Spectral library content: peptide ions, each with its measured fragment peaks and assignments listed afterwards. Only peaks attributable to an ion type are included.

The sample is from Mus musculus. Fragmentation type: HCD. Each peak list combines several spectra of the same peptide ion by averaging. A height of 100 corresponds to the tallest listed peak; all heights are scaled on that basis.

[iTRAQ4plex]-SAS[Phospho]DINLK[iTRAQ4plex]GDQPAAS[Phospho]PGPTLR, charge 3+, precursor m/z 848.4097
175.119	11 (y1)
232.139	6 (b1)
288.202	5 (y2)
372.198	10 (b3-H3PO4)
487.228	25 (b4-H3PO4)
550.321	14 (b8-H3PO4++)
578.830	5 (b9-H3PO4++)
636.347	50 (b10-H3PO4++)
640.376	100 (y6)
685.333	10 (b10++)
700.373	37 (b11-H3PO4++)
714.357	7 (b6-H3PO4)
784.415	7 (b13-H3PO4++)
784.917	7 (b13-H3PO4++ isotope)
815.748	49 (precursor-H3PO4+++)
827.438	4 (b7-H3PO4)
948.525	32 (y10-H3PO4)
980.009	6 (y17++)
1046.499	14 (y10)
1076.570	19 (y11-H3PO4)
1107.556	4 (y20-H3PO4++)
1157.518	5 (y11-NH3)
1248.627	10 (y13-H3PO4)
Assignment confidence: 0.90
Also possible: [iTRAQ4plex]-S[Phospho]ASDINLK[iTRAQ4plex]GDQPAAS[Phospho]PGPTLR (0.05)

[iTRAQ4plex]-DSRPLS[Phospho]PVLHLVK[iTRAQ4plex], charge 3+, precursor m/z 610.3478
110.072	100 (imm H)
145.109	14 (cleaved tag)
169.133	11 (PV-CO internal)
197.129	8 (PV internal)
223.156	17 (LH-CO internal)
251.150	31 (LH internal)
260.136	5 (b1)
291.216	81 (y1)
320.717	51 (y4++)
357.207	9 (b5++)
364.236	5 (LHL internal)
377.260	11 (y5++)
390.283	82 (y2)
391.717	59 (b6-H3PO4++)
440.243	17 (b7-H3PO4++)
475.322	12 (y7++)
489.779	19 (b8-H3PO4++)
503.367	71 (y3)
509.831	5 (y8-H3PO4++)
546.319	25 (b9-H3PO4++)
577.690	63 (precursor-H3PO4+++)
614.844	14 (b10-H3PO4++)
640.425	29 (y4)
663.834	4 (b10++)
753.510	15 (y5)
782.423	21 (b6-H3PO4)
949.633	11 (y7)
978.549	13 (b8-H3PO4)
1091.633	21 (b9-H3PO4)
Assignment confidence: 0.99

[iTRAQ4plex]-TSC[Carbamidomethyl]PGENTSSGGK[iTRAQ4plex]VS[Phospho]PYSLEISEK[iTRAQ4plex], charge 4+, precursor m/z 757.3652
102.055	15 (imm E)
145.108	19 (cleaved tag)
173.129	9 (SL-CO internal)
198.087	7 (NT-H2O internal)
201.124	8 (SL internal)
215.139	7 (LE-CO internal)
216.098	16 (NT internal)
243.134	8 (LE internal)
246.156	7 (b1)
284.125	15 (PGE internal)
291.215	52 (y1)
398.165	10 (PGEN internal)
420.258	26 (y2)
465.226	15 (a3)
474.279	7 (SGGK[iTRAQ4plex] internal)
475.208	7 (b3-H2O)
493.220	70 (b3)
507.290	100 (y3)
620.374	51 (y4)
647.295	28 (b5)
731.409	10 (y5-H2O)
748.336	8 (a6)
749.421	32 (y5)
776.338	57 (b6)
853.984	6 (y13-H3PO4++)
854.485	9 (y13-H3PO4++ isotope)
860.410	13 (b15-H3PO4++)
862.499	14 (y6)
882.492	21 (y14-H3PO4++)
890.379	23 (b7)
891.370	9 (b7 isotope)
926.009	32 (y15-H3PO4++)
931.488	6 (y14++)
931.979	6 (y14++ isotope)
949.535	18 (y7)
969.525	22 (y16-H3PO4++)
1018.512	7 (y16++)
1209.652	15 (y9)
Assignment confidence: 0.98